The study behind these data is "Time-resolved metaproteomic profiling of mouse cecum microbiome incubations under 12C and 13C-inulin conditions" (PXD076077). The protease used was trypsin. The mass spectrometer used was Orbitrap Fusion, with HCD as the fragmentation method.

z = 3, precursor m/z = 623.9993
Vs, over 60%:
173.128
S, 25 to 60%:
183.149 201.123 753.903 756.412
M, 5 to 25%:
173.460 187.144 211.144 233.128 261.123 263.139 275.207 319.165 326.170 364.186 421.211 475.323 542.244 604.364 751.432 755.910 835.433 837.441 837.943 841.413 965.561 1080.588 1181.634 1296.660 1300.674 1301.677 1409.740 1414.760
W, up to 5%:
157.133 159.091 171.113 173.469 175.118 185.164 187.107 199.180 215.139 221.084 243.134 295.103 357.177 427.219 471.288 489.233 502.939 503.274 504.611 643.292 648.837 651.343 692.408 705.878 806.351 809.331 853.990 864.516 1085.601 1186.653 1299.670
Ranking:
1. SLYPLDTDTIFESIKK	0.50
2. SLYPLDTDTIFESLKK	0.50
Explained peaks for the first candidate: 173.128 is a2, 183.149 is internal PL-CO, 187.144 is internal TI-CO, 201.123 is b2, 211.144 is internal PL, 215.139 is internal TI, 233.128 is internal YP-CO, 261.123 is internal YP, 275.207 is y2, 326.170 is internal PLD, 364.186 is b3, 427.219 is internal PLDT, 475.323 is y4, 489.233 is internal YPLD, 502.939 is y13^3+, 503.274 is y13^3+ 13C, 542.244 is internal PLDTD, 604.364 is y5, 643.292 is internal PLDTDT, 648.837 is y11^2+, 751.432 is y6, 753.903 is y13^2+, 835.433 is y14^2+, 864.516 is y7, 965.561 is y8, 1080.588 is y9, 1181.634 is y10, 1296.660 is y11, 1409.740 is y12